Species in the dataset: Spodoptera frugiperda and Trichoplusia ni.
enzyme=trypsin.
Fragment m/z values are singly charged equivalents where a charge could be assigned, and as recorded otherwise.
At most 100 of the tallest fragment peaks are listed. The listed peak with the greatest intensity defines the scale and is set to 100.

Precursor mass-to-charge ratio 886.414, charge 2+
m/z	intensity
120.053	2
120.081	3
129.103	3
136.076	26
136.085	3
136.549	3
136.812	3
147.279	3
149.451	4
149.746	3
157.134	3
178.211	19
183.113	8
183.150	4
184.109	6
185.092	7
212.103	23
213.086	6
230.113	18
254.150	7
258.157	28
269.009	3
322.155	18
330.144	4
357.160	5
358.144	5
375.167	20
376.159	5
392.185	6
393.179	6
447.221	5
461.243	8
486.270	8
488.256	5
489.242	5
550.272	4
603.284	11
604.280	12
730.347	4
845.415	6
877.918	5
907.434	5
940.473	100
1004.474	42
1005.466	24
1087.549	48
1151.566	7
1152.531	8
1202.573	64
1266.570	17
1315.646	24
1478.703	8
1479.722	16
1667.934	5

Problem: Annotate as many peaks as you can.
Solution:
* 322.155 = y2+ +M[+15.9949]R
* 550.272 = y4+ +LD
* 907.434 = y7+ +LED
* 1004.474 = y8+ +P
* 1266.570 = y10+ +DF
* 230.113 = b2+ +QT
* 393.179 = b3+ +Y
* 258.157 = y2-CH4SO+
* 486.270 = y4-CH4SO+
* 940.473 = y8-CH4SO+
* 1087.549 = y9-CH4SO+
* 1202.573 = y10-CH4SO+
* 212.103 = b2-H2O+
* 213.086 = b2-NH3+
* 375.167 = b3-H2O+
* 488.256 = b4-H2O+
* 489.242 = b4-NH3+
* 603.284 = b5-H2O+
* 392.185 = internal YID
* 120.081 = imm F
* 136.076 = imm Y

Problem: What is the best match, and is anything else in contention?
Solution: QTYIDFPLEDLDM[+15.9949]R
Reliability: 99%
Alternative assignments: none close

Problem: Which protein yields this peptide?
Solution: Ubiquitin carboxyl-terminal hydrolase (LOC113501671, A0A7E5WDB1, Trichoplusia ni), residues 852 to 865.